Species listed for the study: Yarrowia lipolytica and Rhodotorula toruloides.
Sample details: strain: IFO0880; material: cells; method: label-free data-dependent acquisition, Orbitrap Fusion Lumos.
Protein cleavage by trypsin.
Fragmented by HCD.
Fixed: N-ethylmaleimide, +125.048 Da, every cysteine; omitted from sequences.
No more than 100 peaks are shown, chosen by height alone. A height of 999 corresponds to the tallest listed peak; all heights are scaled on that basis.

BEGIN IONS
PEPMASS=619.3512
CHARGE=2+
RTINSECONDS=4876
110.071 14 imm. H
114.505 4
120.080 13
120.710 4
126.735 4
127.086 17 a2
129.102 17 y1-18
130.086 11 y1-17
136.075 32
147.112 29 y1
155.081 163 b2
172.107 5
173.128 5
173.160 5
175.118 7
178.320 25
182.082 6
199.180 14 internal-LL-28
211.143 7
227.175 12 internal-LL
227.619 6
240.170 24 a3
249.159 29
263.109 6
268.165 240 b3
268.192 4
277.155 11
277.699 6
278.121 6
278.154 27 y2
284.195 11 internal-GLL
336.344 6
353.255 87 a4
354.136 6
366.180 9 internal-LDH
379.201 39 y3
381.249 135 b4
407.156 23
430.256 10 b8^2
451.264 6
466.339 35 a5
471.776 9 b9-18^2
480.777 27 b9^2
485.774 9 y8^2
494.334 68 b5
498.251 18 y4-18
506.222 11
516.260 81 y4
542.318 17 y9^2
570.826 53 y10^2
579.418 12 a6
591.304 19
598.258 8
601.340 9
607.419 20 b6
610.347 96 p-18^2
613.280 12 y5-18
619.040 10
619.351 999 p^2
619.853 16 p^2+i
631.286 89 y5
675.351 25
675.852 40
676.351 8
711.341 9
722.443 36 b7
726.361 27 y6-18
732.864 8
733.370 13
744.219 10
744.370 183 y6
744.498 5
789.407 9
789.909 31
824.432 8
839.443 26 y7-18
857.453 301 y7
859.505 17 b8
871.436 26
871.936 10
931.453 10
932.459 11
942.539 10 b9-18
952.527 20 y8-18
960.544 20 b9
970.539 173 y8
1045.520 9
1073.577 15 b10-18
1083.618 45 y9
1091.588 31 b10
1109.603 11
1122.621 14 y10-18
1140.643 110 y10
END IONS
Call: PGLLLLDHTMK, almost certain, 99%
Modifications: none
Precursor mass error: -1.8 ppm
Termini: one end was not made by the enzyme
Order not fixed by the main ion series: none